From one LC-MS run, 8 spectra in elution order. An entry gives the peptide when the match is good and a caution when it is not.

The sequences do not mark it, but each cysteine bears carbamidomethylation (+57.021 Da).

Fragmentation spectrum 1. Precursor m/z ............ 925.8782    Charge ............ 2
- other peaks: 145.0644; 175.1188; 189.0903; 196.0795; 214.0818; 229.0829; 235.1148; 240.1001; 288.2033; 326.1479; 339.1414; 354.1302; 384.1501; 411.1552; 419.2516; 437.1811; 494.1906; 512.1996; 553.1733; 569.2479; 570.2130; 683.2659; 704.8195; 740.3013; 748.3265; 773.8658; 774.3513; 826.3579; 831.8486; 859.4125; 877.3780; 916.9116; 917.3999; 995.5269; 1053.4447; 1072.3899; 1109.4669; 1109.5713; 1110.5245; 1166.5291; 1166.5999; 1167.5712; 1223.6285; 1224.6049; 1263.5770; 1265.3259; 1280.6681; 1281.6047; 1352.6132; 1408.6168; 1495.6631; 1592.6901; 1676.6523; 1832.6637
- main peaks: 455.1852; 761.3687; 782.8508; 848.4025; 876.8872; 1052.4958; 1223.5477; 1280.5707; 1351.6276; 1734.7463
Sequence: TSS[+79.9663]SGAGGGGGFSGGNNMLR (moderate) or TS[+79.9663]SSGAGGGGGFSGGNNMLR (very weak) or TSSS[+79.9663]GAGGGGGFSGGNNMLR (very weak)
The doubt is over which residue is modified.
Peak identities for the first candidate:
m/z 175.1188: y1 +R
m/z 288.2033: y2 +L
m/z 419.2516: y3 +M
m/z 761.3687: y7
m/z 848.4025: y8 +S
m/z 1052.4958: y10 +GF
m/z 1166.5291: y12 +GG
m/z 1223.5477: y13 +G
m/z 1280.5707: y14 +G
m/z 1351.6276: y15 +A
m/z 1408.6168: y16 +G
m/z 704.8195: y16^2+
m/z 1495.6631: y17 +S
m/z 748.3265: y17^2+
m/z 831.8486: y18^2+ +S[+79.9663]
m/z 189.0903: b2 +TS
m/z 1676.6523: b19
m/z 1263.5770: y14-17
m/z 782.8508: y18-98^2+
m/z 826.3579: y19-98^2+
m/z 553.1733: b6-18
m/z 1072.3899: b13-18
m/z 876.8872: precursor-98^2+

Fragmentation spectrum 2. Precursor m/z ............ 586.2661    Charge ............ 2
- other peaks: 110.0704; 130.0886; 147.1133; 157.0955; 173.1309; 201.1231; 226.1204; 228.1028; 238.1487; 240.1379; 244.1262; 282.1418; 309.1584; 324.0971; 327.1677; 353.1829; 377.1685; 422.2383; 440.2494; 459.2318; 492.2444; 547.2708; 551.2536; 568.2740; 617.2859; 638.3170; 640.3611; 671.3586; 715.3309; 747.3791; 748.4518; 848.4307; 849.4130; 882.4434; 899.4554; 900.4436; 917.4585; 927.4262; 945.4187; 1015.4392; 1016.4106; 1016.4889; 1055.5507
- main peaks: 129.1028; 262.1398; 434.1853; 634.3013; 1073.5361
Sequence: GVS[+79.9663]TISLGDDK (very strong)
Calculated mass: 1170.5169 Da; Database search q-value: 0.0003
Peak identities:
m/z 147.1133: y1 +K
m/z 262.1398: y2 +D
m/z 377.1685: y3 +D
m/z 434.1853: y4 +G
m/z 547.2708: y5 +L
m/z 634.3013: y6 +S
m/z 747.3791: y7 +I
m/z 848.4307: y8 +T
m/z 1015.4392: y9 +S[+79.9663]
m/z 157.0955: b2 +GV
m/z 324.0971: b3 +S[+79.9663]
m/z 130.0886: y1-17
m/z 244.1262: y2-18
m/z 617.2859: y6-17
m/z 917.4585: y9-98
m/z 459.2318: y9-98^2+
m/z 226.1204: b3-98
m/z 327.1677: b4-98
m/z 440.2494: b5-98
m/z 640.3611: b7-98
m/z 927.4262: b10-98
m/z 129.1028: a2
m/z 201.1231: int. IS

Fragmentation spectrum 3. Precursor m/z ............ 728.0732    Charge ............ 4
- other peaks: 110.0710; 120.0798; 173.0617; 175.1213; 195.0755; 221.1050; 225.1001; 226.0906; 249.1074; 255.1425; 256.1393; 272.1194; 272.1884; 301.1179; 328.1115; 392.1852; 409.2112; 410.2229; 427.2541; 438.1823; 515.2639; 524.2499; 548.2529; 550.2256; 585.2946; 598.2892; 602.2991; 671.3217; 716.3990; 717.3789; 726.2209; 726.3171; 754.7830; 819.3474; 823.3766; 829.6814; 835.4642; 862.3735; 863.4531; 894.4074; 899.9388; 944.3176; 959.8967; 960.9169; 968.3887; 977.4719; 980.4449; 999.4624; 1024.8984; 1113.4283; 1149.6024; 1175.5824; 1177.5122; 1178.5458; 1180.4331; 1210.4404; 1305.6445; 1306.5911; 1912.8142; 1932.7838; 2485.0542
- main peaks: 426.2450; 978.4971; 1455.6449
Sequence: RCVVSIFDPTEHSCDDQHQGDPGPR (strong)
Calculated mass: 2908.2617 Da; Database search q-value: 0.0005
Peak identities:
m/z 175.1213: y1 +R
m/z 426.2450: y4 +PGP
m/z 598.2892: y6 +GD
m/z 1932.7838: y17
m/z 515.2639: b4
m/z 602.2991: b5 +S
m/z 977.4719: b8 +IFD
m/z 1175.5824: b10 +PT
m/z 959.8967: b16^2+
m/z 255.1425: y2-17
m/z 409.2112: y4-17
m/z 524.2499: y5-17
m/z 110.0710: imm. H
m/z 120.0798: imm. F

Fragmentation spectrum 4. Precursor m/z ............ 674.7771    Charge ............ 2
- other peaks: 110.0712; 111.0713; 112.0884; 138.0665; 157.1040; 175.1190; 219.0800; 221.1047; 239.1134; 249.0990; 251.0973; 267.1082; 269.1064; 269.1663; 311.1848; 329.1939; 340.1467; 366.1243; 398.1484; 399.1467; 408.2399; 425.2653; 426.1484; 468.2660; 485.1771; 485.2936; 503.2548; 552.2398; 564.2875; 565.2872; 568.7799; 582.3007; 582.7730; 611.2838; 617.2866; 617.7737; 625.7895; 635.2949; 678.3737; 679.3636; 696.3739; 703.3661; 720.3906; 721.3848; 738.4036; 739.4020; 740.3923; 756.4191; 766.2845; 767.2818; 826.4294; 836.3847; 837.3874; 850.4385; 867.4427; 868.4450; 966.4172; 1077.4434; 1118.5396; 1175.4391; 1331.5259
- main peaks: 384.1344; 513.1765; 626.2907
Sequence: DMHEPSS[+79.9663]PGRR (moderate) or DMHEPS[+79.9663]SPGRR (very weak)
The doubt is over which residue is modified.
Peak identities for the first candidate:
m/z 175.1190: y1 +R
m/z 485.2936: y4 +PGR
m/z 836.3847: y7 +PSS[+79.9663]
m/z 384.1344: b3 +DMH
m/z 513.1765: b4 +E
m/z 468.2660: y4-17
m/z 738.4036: y7-98
m/z 867.4427: y8-98
m/z 366.1243: b3-18
m/z 766.2845: b7-98
m/z 219.0800: a2
m/z 625.7895: precursor-98^2+
m/z 311.1848: int. PGR
m/z 398.1484: int. MHE
m/z 110.0712: imm. H
m/z 112.0884: imm. R-17

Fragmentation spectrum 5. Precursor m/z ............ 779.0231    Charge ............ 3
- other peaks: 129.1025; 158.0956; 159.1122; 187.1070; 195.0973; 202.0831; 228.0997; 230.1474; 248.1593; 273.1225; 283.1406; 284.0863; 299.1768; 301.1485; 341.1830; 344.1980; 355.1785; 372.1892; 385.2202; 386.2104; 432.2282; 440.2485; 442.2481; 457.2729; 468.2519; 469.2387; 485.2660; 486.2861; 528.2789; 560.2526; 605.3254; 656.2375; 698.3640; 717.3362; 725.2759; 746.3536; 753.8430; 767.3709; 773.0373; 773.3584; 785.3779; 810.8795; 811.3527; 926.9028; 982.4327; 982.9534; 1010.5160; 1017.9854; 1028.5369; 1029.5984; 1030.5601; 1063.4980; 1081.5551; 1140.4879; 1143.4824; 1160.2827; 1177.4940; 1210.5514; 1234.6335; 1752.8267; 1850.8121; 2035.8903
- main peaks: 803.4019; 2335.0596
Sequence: VSNAITEGCAHS[+79.9663]PKPTYGHTK (very strong)
Calculated mass: 2334.0464 Da
Peak identities:
m/z 248.1593: y2 +TK
m/z 385.2202: y3 +H
m/z 442.2481: y4 +G
m/z 803.4019: y7 +PTY
m/z 1028.5369: y9 +PK
m/z 1850.8121: y16
m/z 982.4327: y17^2+ +I
m/z 187.1070: b2 +VS
m/z 301.1485: b3 +N
m/z 372.1892: b4 +A
m/z 485.2660: b5 +I
m/z 1140.4879: b11
m/z 129.1025: y1-18
m/z 230.1474: y2-18
m/z 1234.6335: y11-98
m/z 1752.8267: y16-98
m/z 283.1406: b3-18
m/z 468.2519: b5-17
m/z 159.1122: a2
m/z 457.2729: a5
m/z 746.3536: precursor-98^3+
m/z 773.3584: precursor-17^3+

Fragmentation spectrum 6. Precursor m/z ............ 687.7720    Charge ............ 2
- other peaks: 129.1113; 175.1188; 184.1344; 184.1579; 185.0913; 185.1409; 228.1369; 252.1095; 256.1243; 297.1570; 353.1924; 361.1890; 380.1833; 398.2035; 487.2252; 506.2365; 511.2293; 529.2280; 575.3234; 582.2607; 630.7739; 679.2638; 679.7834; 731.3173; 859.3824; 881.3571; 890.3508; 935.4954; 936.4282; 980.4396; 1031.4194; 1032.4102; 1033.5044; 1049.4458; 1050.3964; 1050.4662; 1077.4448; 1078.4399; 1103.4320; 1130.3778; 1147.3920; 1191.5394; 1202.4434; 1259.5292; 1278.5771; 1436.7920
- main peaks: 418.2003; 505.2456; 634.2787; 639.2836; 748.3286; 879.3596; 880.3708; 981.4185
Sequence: GGLS[+79.9663]TMNESGGER (strong) or GGLST[+79.9663]MNESGGER (very weak)
The doubt is over which residue is modified.
Calculated mass: 1373.5283 Da; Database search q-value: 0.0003
Peak identities for the first candidate:
m/z 175.1188: y1 +R
m/z 361.1890: y3 +GE
m/z 418.2003: y4 +G
m/z 505.2456: y5 +S
m/z 634.2787: y6 +E
m/z 748.3286: y7 +N
m/z 879.3596: y8 +M
m/z 1147.3920: y10 +S[+79.9663]T
m/z 228.1369: b3 +GGL
m/z 487.2252: y5-18
m/z 1049.4458: y10-98
m/z 1130.3778: y10-17
m/z 297.1570: b4-98
m/z 398.2035: b5-98
m/z 679.2638: precursor-17^2+

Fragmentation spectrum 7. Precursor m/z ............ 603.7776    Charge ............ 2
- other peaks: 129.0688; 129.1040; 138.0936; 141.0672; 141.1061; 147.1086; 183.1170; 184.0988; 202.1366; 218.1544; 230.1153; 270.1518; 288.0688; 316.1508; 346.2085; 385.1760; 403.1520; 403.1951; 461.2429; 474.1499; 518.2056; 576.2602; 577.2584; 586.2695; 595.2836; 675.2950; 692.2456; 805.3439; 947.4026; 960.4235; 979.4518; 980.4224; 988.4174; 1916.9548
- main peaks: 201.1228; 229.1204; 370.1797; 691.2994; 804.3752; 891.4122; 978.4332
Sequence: DLSSLDDDGAAK (very strong)
Calculated mass: 1205.5412 Da; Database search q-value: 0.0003
Peak identities:
m/z 346.2085: y4
m/z 461.2429: y5 +D
m/z 576.2602: y6 +D
m/z 691.2994: y7 +D
m/z 804.3752: y8 +L
m/z 891.4122: y9 +S
m/z 978.4332: y10 +S
m/z 229.1204: b2 +DL
m/z 316.1508: b3 +S
m/z 129.1040: y1-18
m/z 960.4235: y10-18
m/z 385.1760: b4-18
m/z 201.1228: a2

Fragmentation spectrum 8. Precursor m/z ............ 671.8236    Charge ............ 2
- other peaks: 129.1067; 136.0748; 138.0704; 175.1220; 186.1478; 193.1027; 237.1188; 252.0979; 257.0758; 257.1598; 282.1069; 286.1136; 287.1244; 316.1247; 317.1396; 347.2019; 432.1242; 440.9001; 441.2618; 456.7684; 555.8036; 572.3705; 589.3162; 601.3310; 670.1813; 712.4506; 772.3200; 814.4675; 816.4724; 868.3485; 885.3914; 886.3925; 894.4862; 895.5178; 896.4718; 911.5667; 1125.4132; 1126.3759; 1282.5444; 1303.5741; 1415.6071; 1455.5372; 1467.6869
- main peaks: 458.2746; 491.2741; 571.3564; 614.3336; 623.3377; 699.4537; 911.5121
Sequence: YTS[+79.9663]PDKLPSVR (very weak) or Y[+79.9663]TSPDKLPSVR (very weak) or YT[+79.9663]SPDKLPSVR (very weak)
The doubt is over which residue is modified.
Peak identities for the first candidate:
m/z 175.1220: y1 +R
m/z 458.2746: y4 +PSV
m/z 571.3564: y5 +L
m/z 699.4537: y6 +K
m/z 814.4675: y7 +D
m/z 432.1242: b3 +YTS[+79.9663]
m/z 885.3914: b7
m/z 257.1598: y2-17
m/z 868.3485: b7-17
m/z 237.1188: a2
m/z 136.0748: imm. Y

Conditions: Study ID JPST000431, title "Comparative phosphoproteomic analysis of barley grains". Embryos isolated from barley seeds; protein extraction, trypsin digestion, phosphopeptide enrichment by HAMMOC (hydroxy acid-modified metal oxide chromatography); LC-MS/MS on a TripleTOF 5600. The digestion used trypsin. Mass spectrometer: TripleTOF 5600.